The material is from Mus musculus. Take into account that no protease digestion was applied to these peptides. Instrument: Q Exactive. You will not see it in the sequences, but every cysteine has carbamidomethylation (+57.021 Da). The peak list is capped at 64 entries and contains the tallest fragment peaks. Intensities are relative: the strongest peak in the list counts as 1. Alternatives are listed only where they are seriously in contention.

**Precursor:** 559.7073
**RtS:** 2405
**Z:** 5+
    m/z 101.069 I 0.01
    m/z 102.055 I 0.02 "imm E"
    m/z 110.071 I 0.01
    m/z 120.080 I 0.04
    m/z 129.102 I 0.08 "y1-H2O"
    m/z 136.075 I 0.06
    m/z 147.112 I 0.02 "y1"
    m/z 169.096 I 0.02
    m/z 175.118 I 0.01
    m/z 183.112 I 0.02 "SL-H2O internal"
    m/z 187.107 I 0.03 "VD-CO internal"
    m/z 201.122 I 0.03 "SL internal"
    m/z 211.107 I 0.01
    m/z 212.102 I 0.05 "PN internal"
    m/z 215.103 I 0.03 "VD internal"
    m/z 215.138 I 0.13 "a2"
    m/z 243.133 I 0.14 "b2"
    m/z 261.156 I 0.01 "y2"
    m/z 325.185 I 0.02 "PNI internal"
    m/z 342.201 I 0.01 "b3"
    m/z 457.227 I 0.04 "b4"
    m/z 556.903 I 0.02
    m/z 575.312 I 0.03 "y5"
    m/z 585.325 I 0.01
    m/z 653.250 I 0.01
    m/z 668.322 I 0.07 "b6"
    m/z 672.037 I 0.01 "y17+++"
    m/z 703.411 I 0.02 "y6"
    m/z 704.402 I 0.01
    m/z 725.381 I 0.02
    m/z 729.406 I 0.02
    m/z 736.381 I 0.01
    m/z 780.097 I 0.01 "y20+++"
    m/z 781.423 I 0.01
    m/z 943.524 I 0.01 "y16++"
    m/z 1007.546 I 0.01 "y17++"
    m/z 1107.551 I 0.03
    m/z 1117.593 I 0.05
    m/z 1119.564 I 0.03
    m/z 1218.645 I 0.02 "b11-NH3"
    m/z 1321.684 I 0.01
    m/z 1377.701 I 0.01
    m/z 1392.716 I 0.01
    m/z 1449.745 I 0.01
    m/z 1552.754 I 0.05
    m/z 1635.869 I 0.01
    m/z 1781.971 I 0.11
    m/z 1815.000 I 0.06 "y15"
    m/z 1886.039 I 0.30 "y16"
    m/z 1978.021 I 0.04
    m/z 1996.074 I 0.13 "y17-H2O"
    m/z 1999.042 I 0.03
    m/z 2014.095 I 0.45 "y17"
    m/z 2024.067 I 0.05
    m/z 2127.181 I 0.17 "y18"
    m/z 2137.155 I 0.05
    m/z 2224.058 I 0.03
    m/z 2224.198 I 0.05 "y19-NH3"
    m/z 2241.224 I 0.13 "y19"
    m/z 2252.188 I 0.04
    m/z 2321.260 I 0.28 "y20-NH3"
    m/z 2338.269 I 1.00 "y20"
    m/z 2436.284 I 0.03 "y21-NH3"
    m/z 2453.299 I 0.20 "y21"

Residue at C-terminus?
Lysine, i.e. K.

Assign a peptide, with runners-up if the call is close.
#1 LEVDPNIQAVRTQEKEQIKSLNNK | 99%

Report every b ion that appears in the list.
b2, b3, b4 and b6.